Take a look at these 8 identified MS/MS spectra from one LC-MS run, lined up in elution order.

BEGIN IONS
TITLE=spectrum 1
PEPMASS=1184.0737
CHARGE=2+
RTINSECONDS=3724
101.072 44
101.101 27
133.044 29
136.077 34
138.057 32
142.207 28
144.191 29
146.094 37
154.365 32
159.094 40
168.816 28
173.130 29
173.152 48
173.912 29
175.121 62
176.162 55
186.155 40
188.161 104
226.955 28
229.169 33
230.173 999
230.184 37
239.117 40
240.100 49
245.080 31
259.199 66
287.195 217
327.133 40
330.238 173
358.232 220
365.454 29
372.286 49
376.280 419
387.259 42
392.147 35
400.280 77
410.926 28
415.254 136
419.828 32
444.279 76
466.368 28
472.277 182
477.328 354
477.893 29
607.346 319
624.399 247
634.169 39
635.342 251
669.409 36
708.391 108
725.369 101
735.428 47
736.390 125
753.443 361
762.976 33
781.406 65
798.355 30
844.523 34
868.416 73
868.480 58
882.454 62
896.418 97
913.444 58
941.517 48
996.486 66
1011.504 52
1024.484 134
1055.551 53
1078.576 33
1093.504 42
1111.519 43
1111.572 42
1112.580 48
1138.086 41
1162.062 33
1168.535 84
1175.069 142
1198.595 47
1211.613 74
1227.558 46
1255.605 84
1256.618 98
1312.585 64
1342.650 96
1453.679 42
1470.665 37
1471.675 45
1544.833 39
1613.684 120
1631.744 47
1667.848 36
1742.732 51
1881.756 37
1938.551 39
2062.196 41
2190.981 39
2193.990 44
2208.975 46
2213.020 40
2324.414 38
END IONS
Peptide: (+229.16)-GAGGYTC(+57.02)QSGSGWDEFTK(+229.16) at M+1, probability 99%
Mods: a TMT 6/10/11-plex tag on the N-terminus, carbamidomethylation on C7 and a TMT 6/10/11-plex tag on K18 | Matched intensity: 66% | Protein: Desmoplakin (Dsp, E9Q557) | Residues: 180-197 | Stretches of unproven order: W13-D14
Fragment assignments: y1+ at 376.280; y2+ at 477.328; y3+ at 624.399; y4+ at 753.443; y7+ at 1111.572; y8+ at 1198.595; y10+ at 1342.650; b1+ at 287.195; b2+ at 358.232; b3+ at 415.254; b4+ at 472.277; b5+ at 635.342; b6+ at 736.390; b7+ at 896.418; b8+ at 1024.484; b9+ at 1111.519; b10+ at 1168.535; b12+ at 1312.585; b15+ at 1742.732; y4-H2O+ at 735.428; y11-NH3+ at 1453.679; b9-H2O+ at 1093.504; a1+ at 259.199; a2+ at 330.238; a3+ at 387.259; a4+ at 444.279; a5+ at 607.346; a6+ at 708.391; a8+ at 996.486; p-NH3++ at 1175.069; internal DE at 245.080; internal DEF at 392.147; imm. Q at 101.072; imm. C(cam) at 133.044; imm. Y at 136.077; imm. W at 159.094; cleaved tag at 230.173; y7+ M+1 at 1112.580

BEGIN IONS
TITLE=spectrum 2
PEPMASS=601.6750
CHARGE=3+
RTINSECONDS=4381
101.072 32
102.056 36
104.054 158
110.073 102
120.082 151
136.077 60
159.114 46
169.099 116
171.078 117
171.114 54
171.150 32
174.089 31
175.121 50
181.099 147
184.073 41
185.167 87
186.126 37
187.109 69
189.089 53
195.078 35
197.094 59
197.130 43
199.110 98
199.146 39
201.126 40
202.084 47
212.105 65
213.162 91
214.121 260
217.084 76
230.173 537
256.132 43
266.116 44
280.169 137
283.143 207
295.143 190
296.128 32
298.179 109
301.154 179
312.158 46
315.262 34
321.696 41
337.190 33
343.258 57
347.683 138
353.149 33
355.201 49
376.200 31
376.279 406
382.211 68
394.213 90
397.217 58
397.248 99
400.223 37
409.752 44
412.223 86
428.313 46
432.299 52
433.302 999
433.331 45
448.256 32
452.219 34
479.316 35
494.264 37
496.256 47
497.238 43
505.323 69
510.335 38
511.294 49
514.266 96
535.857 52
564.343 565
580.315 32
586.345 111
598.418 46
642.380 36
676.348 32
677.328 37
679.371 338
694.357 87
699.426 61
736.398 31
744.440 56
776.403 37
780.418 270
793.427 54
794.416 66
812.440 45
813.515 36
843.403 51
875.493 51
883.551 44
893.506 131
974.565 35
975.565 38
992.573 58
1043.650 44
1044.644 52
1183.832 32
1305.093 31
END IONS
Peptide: VNSVNPTVVLTDMGK(+229.16), probability 99%
Mods: a TMT 6/10/11-plex tag on K15 | Matched intensity: 69% | Protein: Carbonyl reductase [NADPH] 2 (Cbr2, P08074) | Residues: 174-188 | Stretches of unproven order: V1-N2, P6-V8
Fragment assignments: y1+ at 376.279; y2+ at 433.302; y3+ at 564.343; y4+ at 679.371; y5+ at 780.418; y6+ at 893.506; y7+ at 992.573; b2+ at 214.121; b3+ at 301.154; b4+ at 400.223; b5+ at 514.266; y6-H2O+ at 875.493; y7-H2O+ at 974.565; b2-NH3+ at 197.094; b3-H2O+ at 283.143; b4-H2O+ at 382.211; b5-H2O+ at 496.256; b5-NH3+ at 497.238; b7-H2O+ at 694.357; b8-H2O+ at 793.427; b8-NH3+ at 794.416; a2+ at 186.126; internal SV-CO at 159.114; internal SV-H2O at 169.099; internal PT-CO at 171.114; internal VV-CO at 171.150; internal NS-CO at 174.089; internal PT-H2O at 181.099; internal NS-H2O at 184.073; internal VL-CO at 185.167; internal SV at 187.109; internal TD-CO at 189.089; internal PT at 199.110; internal VV at 199.146; internal TV at 201.126; internal NS at 202.084; internal NP at 212.105; internal VL at 213.162; internal TD at 217.084; internal PTV-H2O at 280.169; internal PTV at 298.179; internal PTVV at 397.248; internal VNPT at 412.223; internal PTVVL at 510.335; imm. M at 104.054; cleaved tag at 230.173; y7-H2O+ M+1 at 975.565

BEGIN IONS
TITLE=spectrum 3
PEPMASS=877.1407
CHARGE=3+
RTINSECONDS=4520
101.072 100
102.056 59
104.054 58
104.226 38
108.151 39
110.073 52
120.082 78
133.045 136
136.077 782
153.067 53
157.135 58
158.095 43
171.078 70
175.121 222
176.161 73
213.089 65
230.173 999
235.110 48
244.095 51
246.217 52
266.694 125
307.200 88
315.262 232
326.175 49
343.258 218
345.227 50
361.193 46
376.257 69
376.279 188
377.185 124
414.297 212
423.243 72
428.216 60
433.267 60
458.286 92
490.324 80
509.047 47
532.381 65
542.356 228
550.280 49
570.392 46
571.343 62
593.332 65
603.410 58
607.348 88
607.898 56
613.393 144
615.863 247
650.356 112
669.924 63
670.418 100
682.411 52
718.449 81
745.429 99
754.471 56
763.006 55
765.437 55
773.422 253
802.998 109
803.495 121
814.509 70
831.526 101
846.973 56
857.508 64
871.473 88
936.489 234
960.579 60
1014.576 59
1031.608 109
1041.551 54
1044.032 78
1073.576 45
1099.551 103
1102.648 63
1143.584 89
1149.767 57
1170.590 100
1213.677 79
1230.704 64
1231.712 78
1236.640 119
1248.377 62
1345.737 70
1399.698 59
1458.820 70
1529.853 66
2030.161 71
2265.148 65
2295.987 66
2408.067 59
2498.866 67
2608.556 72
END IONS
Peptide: (+229.16)-IAQAC(+57.02)YYALDQAAELGEK(+229.16)R at M+1, probability 99%
Mods: a TMT 6/10/11-plex tag on the N-terminus, carbamidomethylation on C5 and a TMT 6/10/11-plex tag on K18 | Matched intensity: 63% | Protein: Trichohyalin (Tchh, A0A0B4J1F9) | Residues: 81-99 | Stretches of unproven order: G16-E17
Fragment assignments: y1+ at 175.121; y2+ at 532.381; y2++ at 266.694; y4+ at 718.449; y5+ at 831.526; y6+ at 960.579; y7+ at 1031.608; y8+ at 1102.648; y9+ at 1230.704; y9++ at 615.863; y10+ at 1345.737; y11+ at 1458.820; y12+ at 1529.853; y12++ at 765.437; y13++ at 846.973; y16++ at 1044.032; y18++ at 1143.584; b1+ at 343.258; b2+ at 414.297; b3+ at 542.356; b4+ at 613.393; b5+ at 773.422; b6+ at 936.489; b7+ at 1099.551; b8+ at 1170.590; y1-NH3+ at 158.095; y5-NH3+ at 814.509; y7-NH3+ at 1014.576; y9-NH3+ at 1213.677; y9-NH3++ at 607.348; a1+ at 315.262; a5+ at 745.429; internal YA at 235.110; internal DQ at 244.095; internal ALDQ at 428.216; imm. Q at 101.072; imm. E at 102.056; imm. C(cam) at 133.045; imm. Y at 136.077; cleaved tag at 230.173; y9+ M+1 at 1231.712

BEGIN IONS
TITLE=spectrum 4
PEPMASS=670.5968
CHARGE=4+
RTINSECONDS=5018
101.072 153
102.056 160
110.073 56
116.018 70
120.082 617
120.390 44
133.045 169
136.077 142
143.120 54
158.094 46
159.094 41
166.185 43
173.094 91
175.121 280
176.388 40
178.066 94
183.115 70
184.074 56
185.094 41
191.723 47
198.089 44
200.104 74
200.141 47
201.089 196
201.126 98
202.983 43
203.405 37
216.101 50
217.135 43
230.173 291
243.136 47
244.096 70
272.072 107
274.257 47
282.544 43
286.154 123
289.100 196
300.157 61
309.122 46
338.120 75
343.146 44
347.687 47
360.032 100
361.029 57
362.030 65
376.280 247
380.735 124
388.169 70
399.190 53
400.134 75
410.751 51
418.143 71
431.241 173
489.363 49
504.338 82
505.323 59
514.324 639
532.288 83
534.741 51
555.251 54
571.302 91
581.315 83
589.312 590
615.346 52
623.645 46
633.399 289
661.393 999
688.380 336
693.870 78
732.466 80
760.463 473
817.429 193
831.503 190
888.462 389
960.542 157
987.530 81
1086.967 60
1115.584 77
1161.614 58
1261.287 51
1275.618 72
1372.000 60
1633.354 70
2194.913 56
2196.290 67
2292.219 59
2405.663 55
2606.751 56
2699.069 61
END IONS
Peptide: (+229.16)-LGNFVAENSLEC(+57.02)QVAEVGTGAQR at M+1, probability 99%
Mods: a TMT 6/10/11-plex tag on the N-terminus and carbamidomethylation on C12 | Matched intensity: 72% | Protein: Sialidase-2 (Neu2, Q9JMH3) | Residues: 208-230 | Stretches of unproven order: L1-N3, N8-S9, L10-E11, G20-Q22
Fragment assignments: y1+ at 175.121; y4+ at 431.241; y5+ at 532.288; y6+ at 589.312; y7+ at 688.380; y8+ at 817.429; y9+ at 888.462; y10+ at 987.530; y11+ at 1115.584; y12+ at 1275.618; b3+ at 514.324; b4+ at 661.393; b5+ at 760.463; b6+ at 831.503; b7+ at 960.542; b9+ at 1161.614; y1-NH3+ at 158.094; y2-NH3+ at 286.154; y6-H2O+ at 571.302; a4+ at 633.399; a5+ at 732.466; internal AE-CO at 173.094; internal SL-H2O at 183.115; internal GTG-H2O at 198.089; internal AQ at 200.104; internal AE at 201.089; internal SL at 201.126; internal GTG at 216.101; internal LE at 243.136; internal EN at 244.096; internal C(+57.02)Q at 289.100; internal VAE at 300.157; internal C(+57.02)QV at 388.169; internal EC(+57.02)Q-H2O at 400.134; internal EC(+57.02)Q at 418.143; imm. Q at 101.072; imm. E at 102.056; imm. F at 120.082; imm. C(cam) at 133.045; cleaved tag at 230.173

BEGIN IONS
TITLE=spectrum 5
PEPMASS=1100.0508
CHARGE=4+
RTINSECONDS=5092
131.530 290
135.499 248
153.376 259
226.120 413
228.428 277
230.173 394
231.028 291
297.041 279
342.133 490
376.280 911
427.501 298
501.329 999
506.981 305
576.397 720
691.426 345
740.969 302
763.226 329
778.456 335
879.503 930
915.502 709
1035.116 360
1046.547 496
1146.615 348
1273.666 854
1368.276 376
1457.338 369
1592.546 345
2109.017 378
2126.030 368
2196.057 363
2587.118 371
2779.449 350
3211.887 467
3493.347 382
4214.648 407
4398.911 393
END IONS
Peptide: (+229.16)-ASLPESTMVQPSTQELC(+57.02)TTLC(+57.02)PEDPQADTVTSDTVK(+229.16) at M+2, probability 90%
Mods: a TMT 6/10/11-plex tag on the N-terminus, carbamidomethylation on C17, carbamidomethylation on C21 and a TMT 6/10/11-plex tag on K36 | Matched intensity: 46% | Protein: A-kinase anchor protein 13 (Akap13, E9Q394) | Residues: 682-717 | Stretches of unproven order: A1-L3, P4-T7, V9-Q10, P11-V30, T34-V35
Fragment assignments: y1+ at 376.280; y3+ at 576.397; y4+ at 691.426; y5+ at 778.456; y6+ at 879.503; b3+ at 501.329; b7+ at 915.502; b8+ at 1046.547; b10+ at 1273.666; internal PED at 342.133; cleaved tag at 230.173

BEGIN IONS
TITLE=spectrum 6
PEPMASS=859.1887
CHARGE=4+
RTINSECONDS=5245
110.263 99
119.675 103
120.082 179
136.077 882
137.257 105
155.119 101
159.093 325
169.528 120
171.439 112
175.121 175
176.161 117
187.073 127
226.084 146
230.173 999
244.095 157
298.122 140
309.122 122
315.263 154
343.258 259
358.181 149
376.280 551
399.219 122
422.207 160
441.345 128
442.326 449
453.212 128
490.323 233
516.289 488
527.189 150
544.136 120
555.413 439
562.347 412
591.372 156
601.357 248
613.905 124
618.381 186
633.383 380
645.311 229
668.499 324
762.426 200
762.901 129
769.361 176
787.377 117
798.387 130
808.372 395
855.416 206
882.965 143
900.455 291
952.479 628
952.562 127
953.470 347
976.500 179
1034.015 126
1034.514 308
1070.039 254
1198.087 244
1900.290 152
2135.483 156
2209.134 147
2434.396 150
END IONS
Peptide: (+229.16)-DEGNYLDDALMK(+229.16)QDAQELYEAGEK(+229.16) at M+1, probability 85%; something else, probability 15%
Mods: a TMT 6/10/11-plex tag on the N-terminus, a TMT 6/10/11-plex tag on K12 and a TMT 6/10/11-plex tag on K24 | Matched intensity: 36% | Protein: Annexin A4 (Anxa4, P97429) | Residues: 161-184 | Stretches of unproven order: D1-N4, L6-Q13, A15-E17, L18-Y19, G22-E23
Fragment assignments: y1+ at 376.280; y3+ at 562.347; y4+ at 633.383; y5+ at 762.426; b4+ at 645.311; b5+ at 808.372; b13++ at 976.500; b14++ at 1034.015; b17++ at 1198.087; internal K(+229.16)QD at 601.357; imm. Y at 136.077; cleaved tag at 230.173; b14++ M+1 at 1034.514

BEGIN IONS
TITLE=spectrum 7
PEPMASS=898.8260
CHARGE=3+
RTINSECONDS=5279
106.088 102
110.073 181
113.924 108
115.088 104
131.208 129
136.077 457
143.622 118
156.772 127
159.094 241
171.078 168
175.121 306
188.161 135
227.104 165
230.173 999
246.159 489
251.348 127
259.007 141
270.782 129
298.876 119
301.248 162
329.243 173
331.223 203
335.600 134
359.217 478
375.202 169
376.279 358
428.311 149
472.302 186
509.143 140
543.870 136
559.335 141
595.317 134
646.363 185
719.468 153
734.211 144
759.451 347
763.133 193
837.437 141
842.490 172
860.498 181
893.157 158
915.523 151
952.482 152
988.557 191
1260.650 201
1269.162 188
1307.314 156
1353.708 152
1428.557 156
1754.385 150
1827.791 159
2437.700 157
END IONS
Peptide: (+229.16)-EISSLTQLSEEVK(+229.16)ESAEEAR at M+1, probability 99%
Mods: a TMT 6/10/11-plex tag on the N-terminus and a TMT 6/10/11-plex tag on K13 | Matched intensity: 39% | Protein: Golgb1 protein (Golgb1, B2RWW2) | Residues: 718-737 | Stretches of unproven order: L8-E17
Fragment assignments: y1+ at 175.121; y2+ at 246.159; y3+ at 375.202; b1+ at 359.217; b2+ at 472.302; b3+ at 559.335; b4+ at 646.363; b5+ at 759.451; b6+ at 860.498; b7+ at 988.557; b6-H2O+ at 842.490; a1+ at 331.223; cleaved tag at 230.173

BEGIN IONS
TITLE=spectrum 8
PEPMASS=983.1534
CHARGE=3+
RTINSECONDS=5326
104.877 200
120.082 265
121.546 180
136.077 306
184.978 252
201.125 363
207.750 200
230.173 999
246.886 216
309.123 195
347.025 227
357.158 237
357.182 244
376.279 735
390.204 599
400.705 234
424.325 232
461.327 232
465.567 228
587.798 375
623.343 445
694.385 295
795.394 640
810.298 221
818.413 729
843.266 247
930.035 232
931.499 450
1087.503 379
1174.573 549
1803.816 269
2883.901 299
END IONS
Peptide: (+229.16)-C(+57.02)PPSFLQDIESQEVYEGDSC(+57.02)K(+229.16) at M+1, probability 90%
Mods: a TMT 6/10/11-plex tag on the N-terminus, carbamidomethylation on C1, carbamidomethylation on C20 and a TMT 6/10/11-plex tag on K21 | Matched intensity: 51% | Protein: Isoform 3 of Titin (Ttn, A2ASS6-3) | Residues: 3901-3921 | Stretches of unproven order: P2-F5, Q7-V14, Y15-E16, G17-D18, S19-C20
Fragment assignments: y1+ at 376.279; y3+ at 623.343; y5+ at 795.394; y7+ at 1087.503; b1+ at 390.204; b5+ at 818.413; b6+ at 931.499; internal LQD at 357.182; imm. F at 120.082; imm. Y at 136.077; cleaved tag at 230.173

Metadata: Experimental condition: organism: Mus musculus; material: skin; treatment: vehicle (propylene glycol, ethanol, water); time: 1 week; fraction: 4. The proteins were cleaved with trypsin. Run on Q Exactive, fragmented with HCD.